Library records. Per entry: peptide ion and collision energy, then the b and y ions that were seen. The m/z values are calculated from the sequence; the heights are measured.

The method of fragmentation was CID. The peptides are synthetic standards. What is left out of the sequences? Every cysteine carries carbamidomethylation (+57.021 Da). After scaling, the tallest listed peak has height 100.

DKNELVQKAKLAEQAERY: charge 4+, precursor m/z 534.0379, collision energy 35
630.67   100 <y16+++>
666.32   59 <y5>
653.86   51 <y11++>
717.89   30 <y12++>
467.22   25 <y3>
600.30   19 <b5>
592.66   19 <y15+++>
538.26   18 <y4>
589.81   15 <y10++>
651.36   15 <b17+++>
511.95   15 <y13+++>
767.42   15 <y13++>
549.65   11 <y14+++>
699.37   10 <b6>
734.41   10 <b13++>
478.26   10 <b8++>
489.94   10 <b13+++>
490.25   10 <y8++>
338.18   10 <y2>
823.96   9 <y14++>
487.21   9 <b4>
795.36   8 <y6>
244.11   7 <b4++>
244.13   7 <b2>
669.89   7 <b12++>
866.40   6 <y7>
478.93   6 <y12+++>
554.29   6 <y9++>
634.37   6 <b11++>
436.24   5 <y11+++>
556.31   5 <b15+++>
979.48   5 <y8>
358.17   4 <b3>
599.32   4 <b16+++>
182.08   4 <y1>
827.43   4 <b7>
577.83   3 <b10++>
673.37   3 <y17+++>
798.44   3 <b14++>
333.66   3 <y5++>
350.19   2 <b6++>
414.22   2 <b7++>
423.25   2 <b11+++>
319.18   2 <b8+++>
269.63   2 <y4++>
433.70   2 <y7++>
300.65   1 <b5++>
398.19   1 <y6++>
385.56   1 <b10+++>
833.96   1 <b15++>
1178.62   1 <y10>
446.93   1 <b12+++>
393.54   1 <y10+++>
1107.58   1 <y9>
898.48   1 <b16++>
234.12   1 <y3++>
1009.56   1 <y17++>
955.52   1 <b8>
1026.56   1 <b9>
945.51   1 <y16++>
1306.71   1 <y11>
532.63   1 <b14+++>
1267.74   1 <b11>
976.53   1 <b17++>

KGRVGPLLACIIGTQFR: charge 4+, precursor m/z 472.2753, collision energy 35
426.93   100 <b12+++>
583.35   95 <b11++>
608.32   48 <y5>
526.81   42 <b10++>
389.23   22 <b11+++>
417.75   22 <y7++>
639.89   21 <b12++>
445.94   13 <b13+++>
522.30   9 <b15+++>
361.20   8 <y6++>
351.54   6 <b10+++>
551.29   6 <y4>
446.79   5 <b9++>
721.40   5 <y6>
304.66   5 <y5++>
322.19   5 <y2>
450.25   4 <y3>
668.40   3 <b13++>
479.62   3 <b14+++>
595.37   2 <b6>
571.33   2 <b16+++>
342.22   2 <b3>
276.15   1 <y4++>
411.27   1 <b8++>
175.12   1 <y1>
497.76   1 <y8++>
498.31   1 <b5>
298.19   1 <b6++>
298.20   1 <b9+++>
533.28   1 <y9++>
723.40   1 <y13++>
199.13   1 <b6+++>
718.92   1 <b14++>
782.95   1 <b15++>
834.48   1 <y7>
186.12   1 <b2>
225.63   1 <y3++>
274.52   1 <b8+++>
694.89   1 <y12++>
821.54   1 <b8>
708.45   1 <b7>
354.73   1 <b7++>
646.36   1 <y11++>
166.78   1 <b5+++>
221.15   1 <b4++>

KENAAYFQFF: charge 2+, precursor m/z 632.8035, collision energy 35
677.33   100 <b6>
952.45   88 <b8>
550.26   82 <b9++>
588.28   68 <y4>
514.26   52 <b5>
313.15   52 <y2>
751.34   37 <y5>
824.39   36 <b7>
1099.52   31 <b9>
441.21   17 <y3>
443.22   12 <b4>
476.73   10 <b8++>
822.38   10 <y6>
1007.46   2 <y8>
372.19   2 <b3>
893.42   2 <y7>
258.14   2 <b2>
412.70   1 <b7++>
339.17   1 <b6++>
1136.50   1 <y9>

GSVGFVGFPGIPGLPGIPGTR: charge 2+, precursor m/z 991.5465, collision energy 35
964.56   100 <y10>
1231.72   73 <y13>
697.40   43 <y7>
1018.54   30 <b11>
1285.69   24 <b14>
430.24   22 <y4>
1552.85   20 <b17>
1435.81   17 <y15>
751.38   9 <b8>
1378.78   5 <y14>
1534.87   4 <y16>
919.52   3 <y19++>
1077.64   2 <y11>
616.36   2 <y13++>
1134.66   2 <y12>
867.50   2 <y9>
547.29   2 <b6>
841.47   2 <y17++>
689.90   1 <y14++>
905.45   1 <b10>
767.94   1 <y16++>
604.31   1 <b7>
600.35   1 <y6>
1172.61   1 <b13>
718.41   1 <y15++>
543.32   1 <y5>
448.22   1 <b5>
1115.59   1 <b12>
810.48   1 <y8>
869.99   1 <y18++>
1382.75   1 <b15>
1807.97   1 <b20>
1738.96   1 <y18>
963.04   1 <y20++>
1439.77   1 <b16>
848.43   1 <b9>
1649.91   1 <b18>
333.19   1 <y3>
482.78   1 <y10++>
301.15   1 <b4>
539.32   1 <y11++>
1681.94   1 <y17>
1706.93   1 <b19>

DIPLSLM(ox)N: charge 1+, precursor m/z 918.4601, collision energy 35
690.35   100 <y6>
786.41   13 <b7>
480.21   5 <y4>
639.37   4 <b6>
393.18   3 <y3>
280.10   1 <y2>
803.43   1 <y7>
526.29   1 <b5>
593.30   1 <y5>
439.26   1 <b4>
326.17   1 <b3>

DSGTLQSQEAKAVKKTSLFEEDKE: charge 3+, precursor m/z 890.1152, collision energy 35
1034.03   100 <y18++>
1197.10   78 <b22++>
1097.50   68 <y9>
1098.06   68 <y19++>
817.37   56 <b8>
1139.58   42 <b21++>
1075.06   32 <b20++>
1225.59   32 <y10>
861.97   26 <y15++>
1154.61   25 <y20++>
937.00   21 <b18++>
1315.65   20 <b13>
786.42   19 <b15++>
1017.45   19 <b10>
826.45   18 <y14++>
726.88   18 <y12++>
796.34   18 <y6>
1233.64   18 <y22++>
836.95   17 <b16++>
762.40   17 <y13++>
1010.54   17 <b19++>
996.45   15 <y8>
1145.54   15 <b11>
926.49   15 <y16++>
1353.69   13 <y11>
649.27   13 <y5>
613.30   12 <y10++>
990.52   11 <y17++>
909.42   11 <y7>
677.35   11 <y11++>
391.18   10 <y3>
1205.13   9 <y21++>
689.31   8 <b7>
520.22   8 <y4>
722.38   8 <b14++>
1261.14   7 <b23++>
276.16   7 <y2>
1216.58   7 <b12>
1443.74   7 <b14>
474.22   7 <b5>
361.14   7 <b4>
602.28   6 <b6>
658.33   5 <b13++>
325.14   4 <y5++>
608.79   4 <b12++>
946.41   4 <b9>
549.25   3 <y9++>
1452.76   3 <y12>
1523.80   2 <y13>
455.21   2 <y7++>
573.28   2 <b11++>
1722.93   2 <y15>
260.09   1 <b3>
1651.89   1 <y14>
1571.84   1 <b15>

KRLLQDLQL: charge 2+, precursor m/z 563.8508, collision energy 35
754.46   100 <b6>
498.30   77 <b8++>
867.54   49 <b7>
639.43   28 <b5>
511.37   24 <b4>
373.24   23 <y3>
434.27   17 <b7++>
260.16   12 <y2>
377.73   10 <b6++>
398.29   6 <b3>
285.20   5 <b2>
998.60   5 <y8>
616.33   4 <y5>
995.60   3 <b8>
842.50   2 <y7>
320.22   2 <b5++>
488.27   2 <y4>
729.41   2 <y6>
256.19   1 <b4++>